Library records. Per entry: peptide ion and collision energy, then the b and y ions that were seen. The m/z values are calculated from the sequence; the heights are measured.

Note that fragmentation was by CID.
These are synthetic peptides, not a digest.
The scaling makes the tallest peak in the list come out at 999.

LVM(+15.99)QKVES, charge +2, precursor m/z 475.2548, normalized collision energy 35
213.160	200	b2
235.092	80	y2
295.661	10	y5++
334.161	20	y3
358.212	30	b6++
360.195	180	b3
369.179	400	y6++
418.713	140	y7++
422.733	999	b7++
462.256	50	y4
488.254	30	b4
590.314	160	y5
616.349	60	b5
715.417	300	b6
737.350	659	y6
836.418	30	y7
844.460	150	b7

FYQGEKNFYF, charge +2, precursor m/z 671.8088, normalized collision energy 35
311.139	100	b2
329.150	170	y2
377.182	10	b6++
424.203	20	y6++
434.203	20	b7++
439.198	90	b3
452.714	70	y7++
476.218	10	y3
496.219	30	b4
507.738	230	b8++
516.743	120	y8++
589.269	999	b9++
590.261	180	y4
598.275	80	y9++
625.262	160	b5
718.356	60	y5
753.357	40	b6
847.398	50	y6
867.400	50	b7
904.420	210	y7
1014.468	380	b8
1032.479	130	y8
1177.531	230	b9

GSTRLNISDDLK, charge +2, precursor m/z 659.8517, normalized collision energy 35
260.197	320	y2
375.224	130	y3
402.210	30	b4
490.251	30	y4
515.294	20	b5
530.257	20	b10++
577.283	120	y5
586.799	20	b11++
629.337	60	b6
631.341	10	y11++
690.367	20	y6
742.421	120	b7
804.410	30	y7
829.453	40	b8
917.494	40	y8
944.480	300	b9
1059.506	999	b10
1172.591	280	b11

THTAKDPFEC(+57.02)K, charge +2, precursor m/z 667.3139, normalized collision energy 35
239.114	160	b2
307.143	140	y2
340.162	70	b3
411.199	30	b4
436.186	30	y3
514.246	30	b9++
539.294	100	b5
548.261	50	y9++
583.254	20	y4
594.261	70	b10++
616.790	70	y10++
654.321	490	b6
680.307	999	y5
795.334	140	y6
898.442	30	b8
923.429	70	y7
994.466	170	y8
1027.484	160	b9
1095.514	370	y9
1187.515	40	b10

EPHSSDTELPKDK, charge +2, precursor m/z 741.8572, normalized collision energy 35
262.140	10	y2
487.287	140	y4
560.280	10	y10++
600.372	60	y5
611.291	30	b11++
628.810	999	y11++
653.253	20	b6
668.804	110	b12++
677.336	240	y12++
729.414	20	y6
830.462	70	y7
883.343	10	b8
945.489	10	y8
996.427	50	b9
1032.521	40	y9
1119.553	50	y10

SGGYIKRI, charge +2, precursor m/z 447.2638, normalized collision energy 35
145.061	50	b2
202.082	110	b3
265.195	30	y4++
288.203	290	y2
303.666	40	b6++
346.726	270	y5++
365.146	330	b4
375.237	999	y6++
381.716	380	b7++
403.748	729	y7++
416.298	829	y3
478.230	120	b5
529.382	949	y4
606.325	40	b6
692.445	140	y5
749.467	140	y6
762.426	20	b7
806.488	20	y7

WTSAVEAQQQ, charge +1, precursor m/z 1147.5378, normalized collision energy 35
403.194	30	y3
474.231	90	y4
545.272	70	b5
603.273	140	y5
674.314	80	b6
702.342	140	y6
745.352	160	b7
773.379	50	y7
860.411	140	y8
873.410	529	b8
1001.469	999	b9